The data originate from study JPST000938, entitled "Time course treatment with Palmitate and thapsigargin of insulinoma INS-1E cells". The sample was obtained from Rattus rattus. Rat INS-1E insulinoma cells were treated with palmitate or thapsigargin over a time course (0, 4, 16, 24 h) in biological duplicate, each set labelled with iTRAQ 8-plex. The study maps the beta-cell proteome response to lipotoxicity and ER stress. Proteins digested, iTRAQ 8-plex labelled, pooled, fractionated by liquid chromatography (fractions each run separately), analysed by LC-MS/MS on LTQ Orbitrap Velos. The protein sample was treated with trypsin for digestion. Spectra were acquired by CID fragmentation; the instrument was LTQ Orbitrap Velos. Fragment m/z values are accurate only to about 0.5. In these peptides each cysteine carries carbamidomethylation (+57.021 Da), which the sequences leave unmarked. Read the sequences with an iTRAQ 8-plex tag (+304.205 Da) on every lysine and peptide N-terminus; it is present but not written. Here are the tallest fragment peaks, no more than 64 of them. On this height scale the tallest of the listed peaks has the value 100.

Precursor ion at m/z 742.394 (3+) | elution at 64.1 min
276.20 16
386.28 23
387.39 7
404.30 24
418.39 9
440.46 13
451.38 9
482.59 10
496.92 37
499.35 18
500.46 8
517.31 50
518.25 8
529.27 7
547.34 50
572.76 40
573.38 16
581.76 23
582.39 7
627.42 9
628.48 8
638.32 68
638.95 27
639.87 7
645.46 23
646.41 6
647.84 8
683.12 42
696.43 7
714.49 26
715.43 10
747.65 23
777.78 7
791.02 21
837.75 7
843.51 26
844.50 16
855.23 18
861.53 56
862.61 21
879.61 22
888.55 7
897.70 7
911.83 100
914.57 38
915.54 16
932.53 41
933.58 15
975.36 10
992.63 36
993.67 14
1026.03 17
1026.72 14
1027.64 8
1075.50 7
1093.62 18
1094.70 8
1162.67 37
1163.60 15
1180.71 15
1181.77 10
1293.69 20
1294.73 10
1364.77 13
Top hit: LENW(diox)ITSLAESQLQTR (85%); or another sequence or form (15%)
Formula: C89[13C]7H157N26[15N]O33
Monoisotopic mass: 2224.1642 Da
Matched intensity: 76%
Bond coverage: 14 of 15
Protein: Signal transducer and activator of transcription 3 (Stat3, P52631)
Residues: 263-278
Measured neutral mass: 2224.160 Da
Residues whose order the peaks leave open: N3-W4
Marked peaks: 276.20: y2, 386.28: y3-H2O, 387.39: y3-H2O isotope, 404.30: y3, 418.39: b1, 440.46: b4 2+, 496.92: b5 2+, 499.35: y4-H2O, 517.31: y4, 518.25: y4 isotope, 529.27: b2-H2O, 547.34: b2, 627.42: y5-H2O, 638.32: b8-H2O 2+, 645.46: y5, 646.41: y5 isotope, 647.84: b8 2+, 683.12: b9 2+, 714.49: y6-H2O, 747.65: b10 2+, 791.02: b11 2+, 843.51: y7-H2O, 855.23: b12 2+, 861.53: y7, 862.61: y7 isotope, 879.61: b4, 911.83: b13 2+, 932.53: y8, 933.58: y8 isotope, 992.63: b5, 993.67: b5 isotope, 1026.03: b15 2+, 1075.50: b6-H2O, 1093.62: b6, 1094.70: b6 isotope, 1162.67: b7-H2O, 1180.71: b7, 1181.77: b7 isotope, 1293.69: b8, 1294.73: b8 isotope, 1364.77: b9